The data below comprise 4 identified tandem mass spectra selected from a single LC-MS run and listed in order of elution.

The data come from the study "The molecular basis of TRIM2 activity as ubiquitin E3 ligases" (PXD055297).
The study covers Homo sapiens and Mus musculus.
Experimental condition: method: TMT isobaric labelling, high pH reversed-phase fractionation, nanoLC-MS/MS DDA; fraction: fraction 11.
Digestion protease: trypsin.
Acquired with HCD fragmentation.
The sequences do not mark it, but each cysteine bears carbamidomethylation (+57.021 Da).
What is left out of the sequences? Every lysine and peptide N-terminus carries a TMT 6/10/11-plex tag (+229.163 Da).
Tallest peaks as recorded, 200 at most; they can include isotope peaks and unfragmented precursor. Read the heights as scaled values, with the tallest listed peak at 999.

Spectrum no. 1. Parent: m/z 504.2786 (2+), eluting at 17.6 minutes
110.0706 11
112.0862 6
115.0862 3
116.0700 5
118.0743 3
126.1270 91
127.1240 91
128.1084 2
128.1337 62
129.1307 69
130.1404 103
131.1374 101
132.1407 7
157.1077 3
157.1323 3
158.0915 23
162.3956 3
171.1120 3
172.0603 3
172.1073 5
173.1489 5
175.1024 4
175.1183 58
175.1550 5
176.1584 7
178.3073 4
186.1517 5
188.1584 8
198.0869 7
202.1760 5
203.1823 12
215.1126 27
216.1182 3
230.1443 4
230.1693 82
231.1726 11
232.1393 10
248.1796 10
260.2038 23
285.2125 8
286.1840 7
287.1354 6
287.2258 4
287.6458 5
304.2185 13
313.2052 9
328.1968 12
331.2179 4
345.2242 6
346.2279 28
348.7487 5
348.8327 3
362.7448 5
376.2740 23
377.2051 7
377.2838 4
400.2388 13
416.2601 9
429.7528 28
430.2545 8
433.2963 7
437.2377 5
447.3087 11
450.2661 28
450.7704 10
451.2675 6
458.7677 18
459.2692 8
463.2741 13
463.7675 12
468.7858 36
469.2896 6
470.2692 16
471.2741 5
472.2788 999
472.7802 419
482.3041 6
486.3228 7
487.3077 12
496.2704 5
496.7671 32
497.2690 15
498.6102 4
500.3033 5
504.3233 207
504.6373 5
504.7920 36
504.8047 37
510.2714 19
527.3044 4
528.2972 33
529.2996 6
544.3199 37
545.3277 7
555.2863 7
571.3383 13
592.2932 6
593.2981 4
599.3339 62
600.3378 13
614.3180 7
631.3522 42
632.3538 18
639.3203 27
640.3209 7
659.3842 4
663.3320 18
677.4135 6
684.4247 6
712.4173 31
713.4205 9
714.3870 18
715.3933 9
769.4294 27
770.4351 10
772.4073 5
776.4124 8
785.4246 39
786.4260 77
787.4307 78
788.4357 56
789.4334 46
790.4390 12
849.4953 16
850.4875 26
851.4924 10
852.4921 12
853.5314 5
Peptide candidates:
  M[Oxidation]SQALGR (0.90)
Bond coverage: 6 of 6
Peaks accounted for: prec-CH4SO²⁺ 472.28 | prec-CH4SO²⁺+i 472.78 | reporter 130.14 | reporter 131.14 | reporter 126.13 | reporter 127.12 | intact tag 230.17 | reporter 129.13 | reporter 128.13 | b4-CH4SO 599.33 | y1 175.12 | y6 631.35 | y5 544.32 | b3-CH4SO 528.30 | b5-CH4SO 712.42 | y2-NH3 215.11 | y1-NH3 158.09 | y6+i 632.35 | b4 663.33 | b4-CH4SO+i 600.34 | b2-CH4SO 400.24 | y3-NH3 328.20 | intact tag+i 231.17 | y2 232.14 | b5-CH4SO+i 713.42 | y4 416.26 | b5 776.41 | reporter+i 132.14 | y5+i 545.33 | b1 377.21 | y6-NH3 614.32 | y3 345.22 | imm. R-NH3 112.09 | b3 592.29 | b3-CH4SO+i 529.30 | b3+i 593.30 | y1-H2O 157.11 | y2-NH3+i 216.12

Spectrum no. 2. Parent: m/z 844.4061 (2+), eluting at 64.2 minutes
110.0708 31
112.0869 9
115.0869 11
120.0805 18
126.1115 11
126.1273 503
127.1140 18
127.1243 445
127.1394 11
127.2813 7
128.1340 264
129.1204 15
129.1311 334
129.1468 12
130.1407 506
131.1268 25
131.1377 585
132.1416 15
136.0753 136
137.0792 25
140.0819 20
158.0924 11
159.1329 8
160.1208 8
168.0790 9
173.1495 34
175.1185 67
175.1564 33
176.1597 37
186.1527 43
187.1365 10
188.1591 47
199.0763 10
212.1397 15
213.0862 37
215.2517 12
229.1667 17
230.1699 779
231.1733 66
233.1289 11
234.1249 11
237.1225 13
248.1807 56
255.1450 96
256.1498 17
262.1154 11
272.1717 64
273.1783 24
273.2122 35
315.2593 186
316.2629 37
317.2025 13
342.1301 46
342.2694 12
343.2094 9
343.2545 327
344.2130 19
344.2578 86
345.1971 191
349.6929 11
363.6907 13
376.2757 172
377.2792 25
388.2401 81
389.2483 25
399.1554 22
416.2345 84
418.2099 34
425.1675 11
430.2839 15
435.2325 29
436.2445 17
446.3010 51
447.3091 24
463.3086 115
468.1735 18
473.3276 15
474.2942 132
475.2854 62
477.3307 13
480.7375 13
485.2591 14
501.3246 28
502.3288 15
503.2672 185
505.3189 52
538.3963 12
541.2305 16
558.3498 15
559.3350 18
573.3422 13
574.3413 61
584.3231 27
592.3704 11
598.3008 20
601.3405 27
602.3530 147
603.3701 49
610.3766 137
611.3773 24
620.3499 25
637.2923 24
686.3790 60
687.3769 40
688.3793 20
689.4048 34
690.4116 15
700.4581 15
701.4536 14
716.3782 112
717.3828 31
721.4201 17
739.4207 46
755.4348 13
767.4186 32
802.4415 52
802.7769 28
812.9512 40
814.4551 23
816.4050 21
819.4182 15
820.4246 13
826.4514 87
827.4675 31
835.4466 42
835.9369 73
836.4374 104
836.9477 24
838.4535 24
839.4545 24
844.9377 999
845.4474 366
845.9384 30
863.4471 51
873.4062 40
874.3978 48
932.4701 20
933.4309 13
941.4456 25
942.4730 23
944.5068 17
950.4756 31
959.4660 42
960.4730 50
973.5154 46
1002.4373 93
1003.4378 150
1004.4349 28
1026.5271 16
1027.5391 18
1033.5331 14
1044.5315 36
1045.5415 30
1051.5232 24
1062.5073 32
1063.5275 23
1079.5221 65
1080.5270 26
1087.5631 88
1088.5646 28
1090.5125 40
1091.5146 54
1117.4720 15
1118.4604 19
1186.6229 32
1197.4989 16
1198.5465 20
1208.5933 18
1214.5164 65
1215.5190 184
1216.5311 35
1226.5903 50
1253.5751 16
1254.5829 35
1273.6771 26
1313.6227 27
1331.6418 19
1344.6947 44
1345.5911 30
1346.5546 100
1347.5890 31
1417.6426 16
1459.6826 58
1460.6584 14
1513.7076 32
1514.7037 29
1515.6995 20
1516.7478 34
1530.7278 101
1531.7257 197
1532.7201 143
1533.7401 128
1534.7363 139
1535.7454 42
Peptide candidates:
  LMPDEGSMYYPR (0.99)
Bond coverage: 10 of 11; Source protein: Ganglioside-induced differentiation-associated protein 1 (Gdap1, O88741)
Peaks accounted for: intact tag 230.17 | reporter 131.14 | reporter 130.14 | reporter 126.13 | reporter 127.12 | reporter 129.13 | b1 343.25 | reporter 128.13 | a1 315.26 | imm. Y 136.08 | b2 474.29 | y2-NH3 255.15 | y8 1002.44 | b1+i 344.26 | y1 175.12 | intact tag+i 231.17 | y10 1214.52 | y2 272.17 | b4 686.38 | b8+i 1091.51 | a2 446.30 | b7+i 960.47 | PDE internal 342.13 | b7 959.47 | b4+i 687.38 | b8 1090.51 | y7 873.41 | a1+i 316.26 | y3-NH3 418.21 | b11 1513.71 | b11+i 1514.70 | y3 435.23 | b7-H2O 941.45 | imm. Y+i 137.08 | b11+2i 1515.70 | y4 598.30 | b4+2i 688.38 | y2-NH3+i 256.15 | y10-NH3 1197.50 | b9 1253.58 | reporter+i 132.14 | y9 1117.47 | y1-NH3 158.09 | reporter 127.14 | imm. R-NH3 112.09

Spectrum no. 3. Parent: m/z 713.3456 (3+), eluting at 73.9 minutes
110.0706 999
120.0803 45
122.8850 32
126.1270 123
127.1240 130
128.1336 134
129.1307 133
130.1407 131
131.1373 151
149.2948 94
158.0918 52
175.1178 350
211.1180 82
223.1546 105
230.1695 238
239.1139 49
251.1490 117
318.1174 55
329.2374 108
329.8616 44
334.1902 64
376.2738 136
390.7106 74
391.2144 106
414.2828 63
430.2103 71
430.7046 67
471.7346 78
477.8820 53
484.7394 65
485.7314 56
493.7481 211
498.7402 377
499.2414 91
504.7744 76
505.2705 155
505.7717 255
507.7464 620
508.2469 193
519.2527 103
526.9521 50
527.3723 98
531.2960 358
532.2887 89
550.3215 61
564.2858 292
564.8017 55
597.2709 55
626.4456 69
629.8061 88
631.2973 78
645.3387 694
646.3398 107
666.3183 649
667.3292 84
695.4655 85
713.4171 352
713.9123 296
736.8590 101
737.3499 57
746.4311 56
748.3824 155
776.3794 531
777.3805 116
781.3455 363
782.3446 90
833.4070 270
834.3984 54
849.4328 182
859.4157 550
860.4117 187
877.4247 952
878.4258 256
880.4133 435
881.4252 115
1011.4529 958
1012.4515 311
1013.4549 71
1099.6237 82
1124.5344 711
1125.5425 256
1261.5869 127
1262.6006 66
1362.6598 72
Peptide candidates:
  VSDNMTHLMVDFSQER (0.99)
Bond coverage: 12 of 15
Peaks accounted for: imm. H 110.07 | y8 1011.45 | b6 877.42 | y9 1124.53 | b4 645.34 | y5 666.32 | b7²⁺ 507.75 | b6-H2O 859.42 | b5 776.38 | y7 880.41 | b7-H2O²⁺ 498.74 | y6 781.35 | b3 531.30 | y1 175.12 | y8+i 1012.45 | b8²⁺ 564.29 | b6+i 878.43 | y9+i 1125.54 | intact tag 230.17 | b7²⁺+i 508.25 | b6-H2O+i 860.41 | a6 849.43 | a5 748.38 | reporter 131.14 | reporter 128.13 | reporter 129.13 | reporter 130.14 | reporter 127.12 | y10 1261.59 | reporter 126.13 | HL internal 251.15 | b5+i 777.38 | b1 329.24 | b4+i 646.34 | HL-CO internal 223.15 | y4 519.25 | b11²⁺ 736.86 | b7-H2O²⁺+i 499.24 | y6+i 782.34 | b9²⁺ 629.81 | TH-CO internal 211.12 | y10²⁺ 631.30 | y8+2i 1013.45 | y10+i 1262.60 | y1-NH3 158.09 | TH internal 239.11 | imm. F 120.08

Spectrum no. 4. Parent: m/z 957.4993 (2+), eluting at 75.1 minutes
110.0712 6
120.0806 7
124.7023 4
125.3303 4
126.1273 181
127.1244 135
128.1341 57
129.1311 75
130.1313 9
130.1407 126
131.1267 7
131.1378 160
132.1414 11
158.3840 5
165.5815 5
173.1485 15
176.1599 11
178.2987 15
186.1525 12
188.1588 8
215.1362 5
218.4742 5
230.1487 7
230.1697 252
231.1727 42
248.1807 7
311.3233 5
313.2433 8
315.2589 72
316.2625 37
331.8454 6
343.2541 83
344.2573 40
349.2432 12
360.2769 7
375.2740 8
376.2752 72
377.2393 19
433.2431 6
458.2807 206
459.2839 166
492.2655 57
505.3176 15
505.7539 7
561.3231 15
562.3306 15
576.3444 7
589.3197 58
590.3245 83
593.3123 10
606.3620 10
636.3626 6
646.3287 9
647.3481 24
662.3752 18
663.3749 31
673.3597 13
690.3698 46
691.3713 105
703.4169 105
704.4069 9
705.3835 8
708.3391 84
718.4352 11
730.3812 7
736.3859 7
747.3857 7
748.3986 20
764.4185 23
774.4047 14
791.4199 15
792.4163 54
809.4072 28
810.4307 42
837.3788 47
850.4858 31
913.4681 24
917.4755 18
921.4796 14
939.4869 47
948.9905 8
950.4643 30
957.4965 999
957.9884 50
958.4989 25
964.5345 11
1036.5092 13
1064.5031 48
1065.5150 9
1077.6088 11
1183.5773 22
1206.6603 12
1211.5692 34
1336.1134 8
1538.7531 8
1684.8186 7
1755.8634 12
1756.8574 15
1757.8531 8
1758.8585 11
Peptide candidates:
  FDTDELNFPTEK (0.99)
Bond coverage: 11 of 11
Peaks accounted for: prec²⁺ 957.50 | intact tag 230.17 | reporter 126.13 | reporter 131.14 | reporter 127.12 | reporter 130.14 | y4 703.42 | b4 708.34 | reporter 129.13 | y1 376.28 | reporter 128.13 | b2 492.27 | b7 1064.50 | b5 837.38 | intact tag+i 231.17 | b8 1211.57 | y5 850.49 | b6 950.46 | a8 1183.58 | b1 377.24 | y2 505.32 | a7 1036.51 | y8 1206.66 | a1 349.24 | y7 1077.61 | reporter+i 132.14 | y6 964.53 | y3 606.36 | b3 593.31 | b7+i 1065.52 | reporter 130.13 | prec-NH3²⁺ 948.99 | imm. F 120.08